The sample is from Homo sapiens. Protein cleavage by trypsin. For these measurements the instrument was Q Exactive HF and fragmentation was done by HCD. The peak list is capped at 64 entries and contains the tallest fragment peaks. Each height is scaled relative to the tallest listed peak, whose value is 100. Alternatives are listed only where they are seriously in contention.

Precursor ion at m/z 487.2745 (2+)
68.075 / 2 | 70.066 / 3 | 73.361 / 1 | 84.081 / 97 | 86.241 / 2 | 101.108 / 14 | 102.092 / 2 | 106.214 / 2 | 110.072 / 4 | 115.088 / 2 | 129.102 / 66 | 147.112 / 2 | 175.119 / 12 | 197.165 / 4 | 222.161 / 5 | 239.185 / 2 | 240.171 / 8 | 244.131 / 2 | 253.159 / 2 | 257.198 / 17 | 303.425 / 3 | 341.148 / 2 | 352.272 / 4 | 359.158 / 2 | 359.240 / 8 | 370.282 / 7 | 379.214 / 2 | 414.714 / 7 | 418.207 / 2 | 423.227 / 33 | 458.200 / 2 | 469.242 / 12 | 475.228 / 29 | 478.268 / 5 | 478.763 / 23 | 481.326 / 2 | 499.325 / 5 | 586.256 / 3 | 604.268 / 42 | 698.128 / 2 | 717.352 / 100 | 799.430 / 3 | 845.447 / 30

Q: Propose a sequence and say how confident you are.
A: KKLEGGGER, confident, 99%

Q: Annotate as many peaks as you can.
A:
84.08	imm(K-NH3)
101.11	a1
175.12	y1
239.19	b2-H2O
240.17	b2-NH3
257.20	b2
352.27	b3-H2O
370.28	b3
414.71	y8-NH3++
418.21	y4
423.23	y8++
458.20	y5-NH3
475.23	y5
478.27	p-H2O++
478.76	p-NH3++
499.33	b4
586.26	y6-H2O
604.27	y6
717.35	y7
799.43	b8
845.45	y8

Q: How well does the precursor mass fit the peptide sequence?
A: Error in ppm: -0.8 (calculated m/z 487.2749).

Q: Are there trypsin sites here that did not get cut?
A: Missed cleavages: 2; C-terminal to K1 and K2.